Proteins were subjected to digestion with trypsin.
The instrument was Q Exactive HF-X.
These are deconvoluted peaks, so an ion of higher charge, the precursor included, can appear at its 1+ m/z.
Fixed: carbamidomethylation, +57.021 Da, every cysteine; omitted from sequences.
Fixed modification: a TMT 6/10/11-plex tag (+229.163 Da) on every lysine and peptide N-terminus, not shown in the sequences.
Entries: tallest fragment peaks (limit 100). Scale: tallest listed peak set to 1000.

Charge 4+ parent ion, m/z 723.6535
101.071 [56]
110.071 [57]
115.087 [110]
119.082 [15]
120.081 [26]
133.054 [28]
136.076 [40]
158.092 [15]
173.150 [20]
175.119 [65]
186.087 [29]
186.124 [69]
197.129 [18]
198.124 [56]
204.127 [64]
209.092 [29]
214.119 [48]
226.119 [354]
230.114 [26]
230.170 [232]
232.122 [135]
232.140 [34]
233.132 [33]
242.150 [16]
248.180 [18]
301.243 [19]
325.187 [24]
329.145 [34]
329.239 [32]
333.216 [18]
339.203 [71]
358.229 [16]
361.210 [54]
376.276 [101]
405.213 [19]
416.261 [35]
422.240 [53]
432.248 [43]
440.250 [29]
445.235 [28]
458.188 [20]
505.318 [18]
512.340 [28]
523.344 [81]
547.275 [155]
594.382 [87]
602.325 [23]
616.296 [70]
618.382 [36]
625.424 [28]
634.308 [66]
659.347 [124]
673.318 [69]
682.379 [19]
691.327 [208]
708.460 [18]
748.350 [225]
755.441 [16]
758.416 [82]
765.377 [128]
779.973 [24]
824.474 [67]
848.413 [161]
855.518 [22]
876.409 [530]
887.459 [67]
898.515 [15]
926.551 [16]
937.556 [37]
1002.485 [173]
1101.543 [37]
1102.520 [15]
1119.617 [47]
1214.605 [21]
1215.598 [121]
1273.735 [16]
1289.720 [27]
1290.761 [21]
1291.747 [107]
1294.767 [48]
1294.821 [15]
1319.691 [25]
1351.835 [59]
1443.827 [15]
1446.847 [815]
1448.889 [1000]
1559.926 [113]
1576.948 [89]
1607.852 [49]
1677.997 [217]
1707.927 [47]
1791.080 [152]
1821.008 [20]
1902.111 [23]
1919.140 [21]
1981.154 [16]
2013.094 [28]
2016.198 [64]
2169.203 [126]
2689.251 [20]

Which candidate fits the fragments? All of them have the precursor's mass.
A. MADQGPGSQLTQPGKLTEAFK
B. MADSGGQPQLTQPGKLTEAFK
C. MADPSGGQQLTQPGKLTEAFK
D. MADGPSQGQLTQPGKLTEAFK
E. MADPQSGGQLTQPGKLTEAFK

MADSGGQPQLTQPGKLTEAFK, option B. b and y ion matches: 17 for A, 21 for B, 17 for C, 17 for D and 17 for E.

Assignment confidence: 0.99
Peaks accounted for: 101.071 is Q immonium | 120.081 is F immonium | 158.092 is internal-GQ-CO | 186.087 is internal-GQ | 198.124 is internal-QP-CO | 226.119 is internal-QP | 230.114 is internal-TQ | 230.170 is whole tag | 242.150 is internal-QL | 333.216 is a1+ | 339.203 is internal-PQL | 361.210 is b1+ | 376.276 is y1+ | 432.248 is b2+ | 440.250 is internal-PQLT | 512.340 is internal-PGK | 523.344 is y2+ | 547.275 is b3+ | 594.382 is y3+ | 616.296 is b4-H2O+ | 625.424 is internal-PGKL | 634.308 is b4+ | 673.318 is b5-H2O+ | 691.327 is b5+ | 748.350 is b6+ | 779.973 is y10-H2O++ | 824.474 is y5+ | 848.413 is a7+ | 855.518 is internal-PGKLTE | 876.409 is b7+ | 937.556 is y6+ | 1214.605 is b10+ | 1294.821 is y7+ | 1351.835 is y8+ | 1448.889 is y9+ | 1559.926 is y10-NH3+ | 1576.948 is y10+ | 1677.997 is y11+ | 1791.080 is y12+ | 1902.111 is y13-NH3+ | 1919.140 is y13+ | 2016.198 is y14+